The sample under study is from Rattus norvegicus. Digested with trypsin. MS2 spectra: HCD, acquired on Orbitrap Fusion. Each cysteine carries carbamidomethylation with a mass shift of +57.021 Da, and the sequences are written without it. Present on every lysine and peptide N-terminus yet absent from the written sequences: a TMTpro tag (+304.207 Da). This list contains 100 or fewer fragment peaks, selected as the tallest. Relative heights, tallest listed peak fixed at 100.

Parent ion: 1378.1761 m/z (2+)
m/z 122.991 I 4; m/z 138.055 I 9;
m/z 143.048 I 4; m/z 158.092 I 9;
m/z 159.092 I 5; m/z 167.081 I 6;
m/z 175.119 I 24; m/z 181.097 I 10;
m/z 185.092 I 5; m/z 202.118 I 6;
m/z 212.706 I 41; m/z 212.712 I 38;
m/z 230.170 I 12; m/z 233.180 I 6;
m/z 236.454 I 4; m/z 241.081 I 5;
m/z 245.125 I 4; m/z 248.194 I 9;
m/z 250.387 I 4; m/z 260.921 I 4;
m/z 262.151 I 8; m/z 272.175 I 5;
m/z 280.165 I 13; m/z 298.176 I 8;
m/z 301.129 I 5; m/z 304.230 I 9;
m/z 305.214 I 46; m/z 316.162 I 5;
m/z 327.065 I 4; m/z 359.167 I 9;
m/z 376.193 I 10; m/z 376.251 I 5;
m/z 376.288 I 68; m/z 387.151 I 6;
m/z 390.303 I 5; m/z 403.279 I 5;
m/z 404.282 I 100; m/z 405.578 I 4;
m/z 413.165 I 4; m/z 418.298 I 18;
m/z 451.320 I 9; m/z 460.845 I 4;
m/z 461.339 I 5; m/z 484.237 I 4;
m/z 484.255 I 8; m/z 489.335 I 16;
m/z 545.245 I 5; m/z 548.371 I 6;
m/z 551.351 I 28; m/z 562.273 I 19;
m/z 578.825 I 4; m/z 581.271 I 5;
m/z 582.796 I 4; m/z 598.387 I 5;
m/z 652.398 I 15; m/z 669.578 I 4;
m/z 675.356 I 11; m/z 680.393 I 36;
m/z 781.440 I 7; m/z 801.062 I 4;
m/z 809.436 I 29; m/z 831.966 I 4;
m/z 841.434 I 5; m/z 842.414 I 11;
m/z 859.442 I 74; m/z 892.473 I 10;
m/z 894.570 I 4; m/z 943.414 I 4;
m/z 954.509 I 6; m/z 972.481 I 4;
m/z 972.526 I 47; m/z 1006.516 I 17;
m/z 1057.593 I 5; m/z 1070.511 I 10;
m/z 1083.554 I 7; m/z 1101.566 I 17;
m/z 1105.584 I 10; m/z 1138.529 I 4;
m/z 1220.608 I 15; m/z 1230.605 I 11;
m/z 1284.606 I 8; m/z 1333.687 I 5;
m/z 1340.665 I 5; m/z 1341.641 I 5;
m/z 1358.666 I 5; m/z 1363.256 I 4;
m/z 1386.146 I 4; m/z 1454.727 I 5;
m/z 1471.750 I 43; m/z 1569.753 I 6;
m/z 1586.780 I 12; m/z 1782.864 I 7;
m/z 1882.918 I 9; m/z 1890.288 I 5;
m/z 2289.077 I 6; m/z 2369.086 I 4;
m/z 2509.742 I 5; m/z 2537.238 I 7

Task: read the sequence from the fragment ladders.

The 2+ precursor ion, m/z 1378.1761, has neutral mass 2754.338 Da.

From the C-terminus, the y series, with water plus one proton (19.018) as its origin:
y1 175.119: +156.101 = R
y2 262.151: +87.032 = S
y3 376.193: +114.042 = N
y4 562.273: +186.080 = W
y5 675.356: +113.083 = L/I
y7 859.442: +184.086 = a gap that fits P + S (order open)
y8 972.526: +113.084 = L/I
y9 1101.566: +129.040 = E
y10 1230.605: +129.039 = E
y11 1358.666: +128.061 = Q
y12 1471.750: +113.084 = L/I
y13 1586.780: +115.030 = D
Mass difference, last y ion to MH+: 1168.56 = an open gap

b series from the N-terminal end, starting value H+ (1.007):
b1 404.282: +403.275 = V with the terminal +304.21
b2 551.351: +147.069 = F
b3 680.393: +129.042 = E
b4 809.436: +129.043 = E
b6 1070.511: +261.075 = a gap that fits C(+57.02) + T, or M(+15.99) + N (order open)
b8 1284.606: +214.095 = a gap that fits D + V (order open)

From b 1070.511, y 1586.780 and the neutral mass: 99.06 = V

Putting the steps together: VFEE<261.075>VDLQEEL<184.086>LWNSR. This is not a full sequence. Any L could be I.

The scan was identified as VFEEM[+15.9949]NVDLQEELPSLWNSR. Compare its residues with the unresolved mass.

M[+15.9949]N weighs 261.078, for the gap of 261.075.
PS weighs 184.085, for the gap of 184.086.
Total: 2754.350 Da calculated, 2754.338 Da from the precursor.

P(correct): 99%
Fragment assignments: 404.282: b(1); 859.442: y(7); 376.288: a(1); 972.526: y(8); 305.214: tag ion; 1471.750: y(12); 680.393: b(3); 809.436: b(4); 551.351: b(2); 175.119: y(1); 562.273: y(4); 1101.566: y(9); 1006.516: b(6)-CH4SO; 1220.608: b(8)-CH4SO; 652.398: a(3); 280.165: int(LPS-H2O); 1586.780: y(13); 842.414: y(7)-NH3; 675.356: y(5); 1230.605: y(10); 376.193: y(3); 1105.584: b(7)-CH4SO; 892.473: b(5)-CH4SO; 1070.511: b(6); 158.092: y(1)-NH3; 1882.918: y(16)-CH4SO; 359.167: y(3)-NH3; 262.151: y(2); 1284.606: b(8); 484.255: int(PSLW); 298.176: int(LPS); 1782.864: y(15)-NH3; 1083.554: y(9)-H2O; 781.440: a(4); 1569.753: y(13)-NH3; 387.151: int(QEE); 167.081: int(PS-H2O); 954.509: y(8)-H2O; 1333.687: b(9)-CH4SO; 841.434: y(7)-H2O; 1454.727: y(12)-NH3; 1341.641: y(11)-NH3; 185.092: int(PS); 1358.666: y(11); 1340.665: y(11)-H2O; 545.245: y(4)-NH3; 301.129: int(WN); 159.092: Imm-W; 245.125: y(2)-NH3